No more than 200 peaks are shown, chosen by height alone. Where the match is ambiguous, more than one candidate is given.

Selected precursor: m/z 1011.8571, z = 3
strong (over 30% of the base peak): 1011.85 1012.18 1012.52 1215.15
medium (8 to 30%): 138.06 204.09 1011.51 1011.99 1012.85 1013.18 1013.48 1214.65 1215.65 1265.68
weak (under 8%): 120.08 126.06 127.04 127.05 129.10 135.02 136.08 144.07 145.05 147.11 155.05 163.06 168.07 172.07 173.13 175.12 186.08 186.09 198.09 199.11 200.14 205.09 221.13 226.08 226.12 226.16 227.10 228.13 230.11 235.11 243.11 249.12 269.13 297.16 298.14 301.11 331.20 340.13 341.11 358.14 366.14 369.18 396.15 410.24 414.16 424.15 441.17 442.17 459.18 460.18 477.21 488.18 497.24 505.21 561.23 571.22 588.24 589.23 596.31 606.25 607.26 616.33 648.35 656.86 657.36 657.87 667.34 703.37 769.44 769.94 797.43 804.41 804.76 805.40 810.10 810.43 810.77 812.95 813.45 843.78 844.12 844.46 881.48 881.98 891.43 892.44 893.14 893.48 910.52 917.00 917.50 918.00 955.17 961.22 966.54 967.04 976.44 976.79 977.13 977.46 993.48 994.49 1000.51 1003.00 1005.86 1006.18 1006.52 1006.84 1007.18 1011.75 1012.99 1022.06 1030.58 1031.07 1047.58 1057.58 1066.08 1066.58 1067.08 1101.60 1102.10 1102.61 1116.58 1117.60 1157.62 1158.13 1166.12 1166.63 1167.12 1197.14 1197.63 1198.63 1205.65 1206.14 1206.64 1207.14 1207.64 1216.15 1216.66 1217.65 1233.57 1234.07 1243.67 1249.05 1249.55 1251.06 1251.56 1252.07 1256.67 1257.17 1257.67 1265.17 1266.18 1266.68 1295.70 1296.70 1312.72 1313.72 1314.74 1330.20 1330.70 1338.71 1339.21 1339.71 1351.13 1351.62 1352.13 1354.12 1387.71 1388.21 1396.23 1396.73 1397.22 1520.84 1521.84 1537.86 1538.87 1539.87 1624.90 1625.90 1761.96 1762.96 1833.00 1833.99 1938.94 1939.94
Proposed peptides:
#1 GNADFTPEAAQVAHSPKPPAHINLRPSPN: confident, 99%
Mods: none; Precursor error: +9.2 ppm; Bonds covered: 18 of 28; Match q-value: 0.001; From protein: Death-related protein (100216503, B8XWD7); Peptide ends: one end was not made by the enzyme; Order not fixed by the main ion series: G1-N2, A10-Q11, P16-K17, P18-A20, N23-S27, P28-N29
Fragment assignments:
230.11  y2
797.43  y7
910.52  y8
1047.58  y9
1312.72  y12
656.86  y12^2+
1537.86  y14
769.44  y14^2+
1624.90  y15
812.95  y15^2+
1761.96  y16
881.48  y16^2+
1833.00  y17
917.00  y17^2+
966.54  y18^2+
1066.08  y20^2+
1101.60  y21^2+
1166.12  y22^2+
1214.65  y23^2+
1265.17  y24^2+
1338.71  y25^2+
1396.23  y26^2+
172.07  b2
243.11  b3
358.14  b4
505.21  b5
606.25  b6
1295.70  y12-NH3
648.35  y12-NH3^2+
1520.84  y14-NH3
1022.06  y19-NH3^2+
1157.62  y22-NH3^2+
1205.65  y23-H2O^2+
1206.14  y23-NH3^2+
1256.67  y24-NH3^2+
1330.20  y25-NH3^2+
1387.71  y26-NH3^2+
155.05  b2-NH3
226.08  b3-NH3
340.13  b4-H2O
341.11  b4-NH3
488.18  b5-NH3
588.24  b6-H2O
589.23  b6-NH3
477.21  a5
1006.18  precursor-NH3^3+
1011.85  precursor^3+
186.09  internal NA
199.11  internal TP
200.14  internal QV-CO
221.13  internal FT-CO
226.16  internal PK
227.10  internal PE
228.13  internal QV
249.12  internal FT
298.14  internal PEA
301.11  internal NAD
369.18  internal PEAA
410.24  internal SPKP
497.24  internal PEAAQ
596.31  internal PEAAQV
120.08  imm. F
607.26  b6 13C
657.36  y12^2+ 13C
657.87  y12^2+ 13C2
769.94  y14^2+ 13C
813.45  y15^2+ 13C
881.98  y16^2+ 13C
917.50  y17^2+ 13C
918.00  y17^2+ 13C2
967.04  y18^2+ 13C
1006.52  precursor-NH3^3+ 13C
1006.84  precursor-NH3^3+ 13C2
1007.18  precursor-NH3^3+ 13C3
1012.18  precursor^3+ 13C
1012.52  precursor^3+ 13C2
1012.85  precursor^3+ 13C3
1066.58  y20^2+ 13C
1067.08  y20^2+ 13C2
1102.10  y21^2+ 13C
1102.61  y21^2+ 13C2
1166.63  y22^2+ 13C
1167.12  y22^2+ 13C2
1206.64  y23-NH3^2+ 13C
1207.14  y23-NH3^2+ 13C2
1207.64  y23-NH3^2+ 13C3
1215.15  y23^2+ 13C
1215.65  y23^2+ 13C2
1216.15  y23^2+ 13C3
1257.17  y24-NH3^2+ 13C
1257.67  y24-NH3^2+ 13C2
1265.68  y24^2+ 13C
1266.18  y24^2+ 13C2
1266.68  y24^2+ 13C3
1296.70  y12-NH3 13C
1313.72  y12 13C
1330.70  y25-NH3^2+ 13C
1339.21  y25^2+ 13C
1339.71  y25^2+ 13C2
1388.21  y26-NH3^2+ 13C
1396.73  y26^2+ 13C
1397.22  y26^2+ 13C2
1521.84  y14-NH3 13C
1538.87  y14 13C
1539.87  y14 13C2
1625.90  y15 13C
1762.96  y16 13C
1833.99  y17 13C

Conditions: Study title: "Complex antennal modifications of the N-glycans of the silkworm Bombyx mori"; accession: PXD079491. Origin (species): Bombyx mori. Sample conditions: extract: HILIC glycopeptide enrichment, trypsin in-solution digest. The protease used was trypsin. The peptide ions were fragmented by HCD; the mass spectrometer was Q Exactive HF.